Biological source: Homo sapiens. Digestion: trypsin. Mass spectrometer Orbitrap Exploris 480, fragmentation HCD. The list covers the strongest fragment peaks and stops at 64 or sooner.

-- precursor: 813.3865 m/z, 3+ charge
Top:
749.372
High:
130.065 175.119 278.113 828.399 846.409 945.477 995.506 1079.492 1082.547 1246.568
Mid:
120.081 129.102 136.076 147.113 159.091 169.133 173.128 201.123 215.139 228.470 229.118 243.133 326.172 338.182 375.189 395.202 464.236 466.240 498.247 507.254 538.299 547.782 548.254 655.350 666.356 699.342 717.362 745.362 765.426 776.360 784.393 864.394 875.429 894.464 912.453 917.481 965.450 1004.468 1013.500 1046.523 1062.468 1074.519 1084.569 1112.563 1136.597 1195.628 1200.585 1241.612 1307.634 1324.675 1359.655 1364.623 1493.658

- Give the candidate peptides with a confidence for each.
    REVSSWTVEGDINTDPWAGYR (prob. 99%)

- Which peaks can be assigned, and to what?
  175.119 → y(1) +R
338.182 → y(2) +Y
395.202 → y(3) +G
466.240 → y(4) +A
749.372 → y(6) +PW
375.189 → y(6)++
864.394 → y(7) +D
965.450 → y(8) +T
1079.492 → y(9) +N
1364.623 → y(12) +GDI
1493.658 → y(13) +E
745.362 → b(6)
846.409 → b(7) +T
945.477 → b(8) +V
1074.519 → b(9) +E
1246.568 → b(11) +GD
1359.655 → b(12) +I
1062.468 → y(9)-NH3
828.399 → b(7)-H2O
464.236 → b(8)-H2O++
717.362 → a(6)
917.481 → a(8)
1046.523 → a(9)
173.128 → internal TV-CO
201.123 → internal TV
229.118 → internal EV
136.076 → imm(Y)
159.091 → imm(W)
Further peaks fit a co-eluting peptide: RQQLEEQTVELSTEVQSLYR (3+), giving y(4) 538.299, b(5) 655.350, y(5) 666.356, y(6) 765.426, b(6) 784.393, y(7) 894.464, b(7) 912.453, b(8) 1013.500, y(9) 1082.547, b(9) 1112.563, y(10) 1195.628, b(10) 1241.612, y(11) 1324.675